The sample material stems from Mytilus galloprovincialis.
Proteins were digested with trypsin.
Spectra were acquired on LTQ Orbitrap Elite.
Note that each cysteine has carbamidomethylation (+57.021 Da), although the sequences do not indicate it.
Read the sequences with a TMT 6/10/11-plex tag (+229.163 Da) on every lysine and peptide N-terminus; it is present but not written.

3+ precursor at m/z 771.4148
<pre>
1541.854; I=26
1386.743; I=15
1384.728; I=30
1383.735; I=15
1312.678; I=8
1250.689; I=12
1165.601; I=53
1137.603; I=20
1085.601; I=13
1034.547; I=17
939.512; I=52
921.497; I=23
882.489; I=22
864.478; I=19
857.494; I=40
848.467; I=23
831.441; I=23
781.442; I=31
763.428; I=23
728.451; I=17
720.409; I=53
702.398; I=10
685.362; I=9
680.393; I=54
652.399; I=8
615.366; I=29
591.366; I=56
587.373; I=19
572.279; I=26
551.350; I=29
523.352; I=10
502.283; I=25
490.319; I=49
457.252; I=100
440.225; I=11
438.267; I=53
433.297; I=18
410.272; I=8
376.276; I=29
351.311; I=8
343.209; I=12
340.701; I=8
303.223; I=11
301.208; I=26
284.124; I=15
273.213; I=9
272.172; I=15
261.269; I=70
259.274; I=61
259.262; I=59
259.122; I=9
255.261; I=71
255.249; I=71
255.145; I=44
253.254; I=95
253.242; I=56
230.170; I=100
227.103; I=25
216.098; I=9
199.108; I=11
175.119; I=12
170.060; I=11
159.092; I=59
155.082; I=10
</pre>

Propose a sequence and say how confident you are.
AHLETTGPEIWQETGGK
How sure: 0.99

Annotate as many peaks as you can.
- y1+, 376.276
- y2+, 433.297
- y3+, 490.319
- y4+, 591.366
- y5+, 720.409
- y6+, 848.467
- y7+, 1034.547
- b1+, 301.208
- b2+, 438.267
- b3+, 551.350
- b4+, 680.393
- b4++, 340.701
- b5+, 781.442
- b6+, 882.489
- b7+, 939.512
- b9+, 1165.601
- y5-H2O+, 702.398
- y6-NH3+, 831.441
- b5-H2O+, 763.428
- b6-H2O+, 864.478
- b7-H2O+, 921.497
- a1+, 273.213
- a2+, 410.272
- a3+, 523.352
- a4+, 652.399
- internal TGG, 216.098
- internal GPE, 284.124
- W immonium, 159.092
- intact tag, 230.170

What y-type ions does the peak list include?
y1, y2, y3, y4, y5, y6 and y7.

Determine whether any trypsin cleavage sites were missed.
No missed cleavages.